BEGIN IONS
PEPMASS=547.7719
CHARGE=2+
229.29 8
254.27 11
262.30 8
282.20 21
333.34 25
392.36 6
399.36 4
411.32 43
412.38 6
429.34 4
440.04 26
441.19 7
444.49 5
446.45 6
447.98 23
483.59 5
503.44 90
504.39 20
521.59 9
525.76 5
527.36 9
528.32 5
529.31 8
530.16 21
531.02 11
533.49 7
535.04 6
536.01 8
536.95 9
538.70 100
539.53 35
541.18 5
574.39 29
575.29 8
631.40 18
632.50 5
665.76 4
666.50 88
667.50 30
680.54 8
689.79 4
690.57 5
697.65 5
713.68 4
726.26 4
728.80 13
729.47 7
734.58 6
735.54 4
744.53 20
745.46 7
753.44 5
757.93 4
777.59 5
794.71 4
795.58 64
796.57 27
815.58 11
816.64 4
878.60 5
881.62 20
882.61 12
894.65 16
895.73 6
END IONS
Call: EAVEYGLADK
Assignment confidence: 99%
Close rivals: none in contention
Bond coverage: 7 of 9
Fragment ions:
- 262.30: y2 +DK
- 333.34: y3 +A
- 446.45: y4 +L
- 503.44: y5 +G
- 666.50: y6 +Y
- 795.58: y7 +E
- 894.65: y8 +V
- 447.98: y8++
- 777.59: y7-H2O
- 282.20: b3-H2O
- 411.32: b4-H2O
- 574.39: b5-H2O
- 631.40: b6-H2O
- 744.53: b7-H2O
- 815.58: b8-H2O
- 538.70: precursor-H2O++
- 412.38: b4-H2O 13C
- 504.39: y5 13C
- 575.29: b5-H2O 13C
- 632.50: b6-H2O 13C
- 667.50: y6 13C
- 745.46: b7-H2O 13C
- 796.57: y7 13C
- 816.64: b8-H2O 13C
- 895.73: y8 13C

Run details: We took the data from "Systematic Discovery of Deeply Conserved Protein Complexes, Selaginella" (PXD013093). Species sampled: Selaginella moellendorffii. Experimental condition: run type: fraction series; material: green tissue; extract: native protein extract, size exclusion chromatography; fraction: SEC fraction 23. Digest: trypsin. The instrument in this experiment was Orbitrap Fusion Lumos. Fragment tolerance: 0.5 m/z.